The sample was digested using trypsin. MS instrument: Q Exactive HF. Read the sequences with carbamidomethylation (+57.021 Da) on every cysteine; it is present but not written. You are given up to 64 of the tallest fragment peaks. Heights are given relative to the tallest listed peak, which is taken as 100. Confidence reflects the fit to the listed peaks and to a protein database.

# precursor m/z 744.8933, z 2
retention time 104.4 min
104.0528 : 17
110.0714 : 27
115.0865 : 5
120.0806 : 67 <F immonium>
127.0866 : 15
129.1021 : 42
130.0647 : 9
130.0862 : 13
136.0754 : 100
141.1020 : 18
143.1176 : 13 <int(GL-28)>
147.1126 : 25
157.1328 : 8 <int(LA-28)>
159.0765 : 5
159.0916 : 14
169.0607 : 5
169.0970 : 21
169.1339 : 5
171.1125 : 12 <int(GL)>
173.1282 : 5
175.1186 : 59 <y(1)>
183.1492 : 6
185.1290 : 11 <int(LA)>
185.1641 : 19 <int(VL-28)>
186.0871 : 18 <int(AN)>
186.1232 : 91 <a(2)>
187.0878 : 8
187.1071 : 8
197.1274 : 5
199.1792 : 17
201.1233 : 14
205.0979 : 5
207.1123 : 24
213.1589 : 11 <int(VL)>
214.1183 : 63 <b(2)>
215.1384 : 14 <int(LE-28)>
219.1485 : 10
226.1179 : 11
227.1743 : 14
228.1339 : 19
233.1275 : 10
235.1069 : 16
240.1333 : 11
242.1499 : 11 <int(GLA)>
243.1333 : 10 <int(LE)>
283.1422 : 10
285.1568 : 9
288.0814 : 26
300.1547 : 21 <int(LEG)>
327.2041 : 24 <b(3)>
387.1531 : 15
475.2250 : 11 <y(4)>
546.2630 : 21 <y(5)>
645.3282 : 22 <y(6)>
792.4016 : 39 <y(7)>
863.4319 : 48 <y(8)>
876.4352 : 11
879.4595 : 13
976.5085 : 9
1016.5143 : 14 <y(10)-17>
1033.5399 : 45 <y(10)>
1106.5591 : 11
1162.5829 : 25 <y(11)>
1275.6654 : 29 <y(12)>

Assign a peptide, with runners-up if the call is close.
- NVLEGLAFVAANDR | very strong

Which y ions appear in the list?
y1, y4, y5, y6, y7, y8, y10, y11 and y12.